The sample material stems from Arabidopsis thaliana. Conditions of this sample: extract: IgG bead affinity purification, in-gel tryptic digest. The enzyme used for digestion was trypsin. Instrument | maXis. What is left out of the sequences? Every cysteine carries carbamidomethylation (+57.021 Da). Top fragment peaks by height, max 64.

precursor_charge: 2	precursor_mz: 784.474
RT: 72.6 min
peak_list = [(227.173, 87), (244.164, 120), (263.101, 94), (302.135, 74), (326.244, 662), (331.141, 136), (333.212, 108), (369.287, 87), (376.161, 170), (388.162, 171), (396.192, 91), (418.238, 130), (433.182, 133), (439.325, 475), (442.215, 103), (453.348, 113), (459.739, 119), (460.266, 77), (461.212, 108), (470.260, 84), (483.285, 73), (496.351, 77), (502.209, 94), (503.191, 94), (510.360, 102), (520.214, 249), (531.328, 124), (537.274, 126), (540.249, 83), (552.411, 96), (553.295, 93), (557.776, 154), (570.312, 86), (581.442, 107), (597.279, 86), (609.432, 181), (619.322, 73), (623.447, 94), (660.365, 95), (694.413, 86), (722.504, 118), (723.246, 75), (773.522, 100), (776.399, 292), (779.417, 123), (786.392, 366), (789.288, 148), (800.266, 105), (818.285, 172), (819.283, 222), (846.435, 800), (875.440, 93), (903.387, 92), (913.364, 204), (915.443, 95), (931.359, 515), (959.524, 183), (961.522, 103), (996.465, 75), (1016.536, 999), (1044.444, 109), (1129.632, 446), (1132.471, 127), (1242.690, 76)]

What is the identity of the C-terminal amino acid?
Arginine, i.e. R.

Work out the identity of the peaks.
y4+ = 418.238, y5+ = 531.328, y6+ = 660.365, y8+ = 846.435, y9+ = 959.524, y10+ = 1016.536, y11+ = 1129.632, y12+ = 1242.690, b3+ = 326.244, b4+ = 439.325, b5+ = 552.411, b6+ = 609.432, b7+ = 722.504, a6+ = 581.442, internal LI = 227.173

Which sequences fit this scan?
#1 LVLILGLADELAATR	99%

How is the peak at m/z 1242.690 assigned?
The peak at m/z 1242.690 is the ion y12+, which here means the last 12 residues (ILGLADELAATR), charge 1+.

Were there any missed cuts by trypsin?
Count: 0.